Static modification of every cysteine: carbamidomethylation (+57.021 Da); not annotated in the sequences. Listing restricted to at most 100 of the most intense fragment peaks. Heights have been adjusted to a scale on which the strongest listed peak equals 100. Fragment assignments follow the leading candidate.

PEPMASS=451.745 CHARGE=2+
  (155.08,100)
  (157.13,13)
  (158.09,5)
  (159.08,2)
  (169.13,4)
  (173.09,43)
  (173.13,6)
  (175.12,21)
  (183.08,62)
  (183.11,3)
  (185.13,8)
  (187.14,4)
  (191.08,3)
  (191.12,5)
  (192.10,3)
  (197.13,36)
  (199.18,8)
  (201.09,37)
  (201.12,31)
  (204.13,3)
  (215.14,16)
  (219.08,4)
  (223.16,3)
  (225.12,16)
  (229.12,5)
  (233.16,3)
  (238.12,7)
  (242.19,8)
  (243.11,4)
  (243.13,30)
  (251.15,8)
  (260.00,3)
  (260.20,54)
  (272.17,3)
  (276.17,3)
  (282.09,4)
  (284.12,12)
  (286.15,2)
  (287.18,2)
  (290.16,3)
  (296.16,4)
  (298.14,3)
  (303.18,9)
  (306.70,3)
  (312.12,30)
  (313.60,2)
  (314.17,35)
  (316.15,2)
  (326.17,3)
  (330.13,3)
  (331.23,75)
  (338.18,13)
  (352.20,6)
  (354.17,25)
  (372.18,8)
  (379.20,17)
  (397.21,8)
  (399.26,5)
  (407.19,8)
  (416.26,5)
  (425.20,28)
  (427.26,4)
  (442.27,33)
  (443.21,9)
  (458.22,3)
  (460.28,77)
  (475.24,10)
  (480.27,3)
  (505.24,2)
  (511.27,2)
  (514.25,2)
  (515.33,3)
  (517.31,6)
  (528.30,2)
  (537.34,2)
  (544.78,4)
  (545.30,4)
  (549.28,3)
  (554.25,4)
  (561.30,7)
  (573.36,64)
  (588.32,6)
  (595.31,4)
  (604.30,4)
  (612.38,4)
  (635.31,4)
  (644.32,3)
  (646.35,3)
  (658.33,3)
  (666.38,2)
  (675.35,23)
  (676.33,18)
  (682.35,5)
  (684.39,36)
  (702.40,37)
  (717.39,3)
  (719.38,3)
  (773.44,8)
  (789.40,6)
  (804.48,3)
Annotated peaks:
| m/z | ion |
|---|---|
| 260.20 | y2 |
| 331.23 | y3 |
| 460.28 | y4 |
| 573.36 | y5 |
| 287.18 | y5(2+) |
| 702.40 | y6 |
| 773.44 | y7 |
| 201.09 | b2 |
| 330.13 | b3 |
| 443.21 | b4 |
| 242.19 | y2-H2O |
| 442.27 | y4-H2O |
| 684.39 | y6-H2O |
| 183.08 | b2-H2O |
| 312.12 | b3-H2O |
| 425.20 | b4-H2O |
| 554.25 | b5-H2O |
| 173.09 | a2 |
| 157.13 | internal AL-CO |
| 185.13 | internal AL |
| 215.14 | internal EL-CO |
| 225.12 | internal EL-H2O |
| 243.13 | internal EL |
| 296.16 | internal AEL-H2O |
| 314.17 | internal AEL |
| 354.17 | internal ELE-H2O |
| 372.18 | internal ELE |
| 427.26 | internal LEAL |
Proposed peptides:
#1 EAELEALK (firm, 99%)
PTMs: none; Calculated monoisotopic mass: 901.4757 Da; Species: Ruegeria pomeroyi; Residues whose order the peaks leave open: L7-K8

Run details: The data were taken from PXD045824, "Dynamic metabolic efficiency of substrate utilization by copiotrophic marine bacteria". The study's record names Alteromonas macleodii and Ruegeria pomeroyi DSS-3. Experimental condition: strain: DSS-3; material: cells; medium: acetate. Digested with trypsin. Instrument used: Orbitrap Fusion.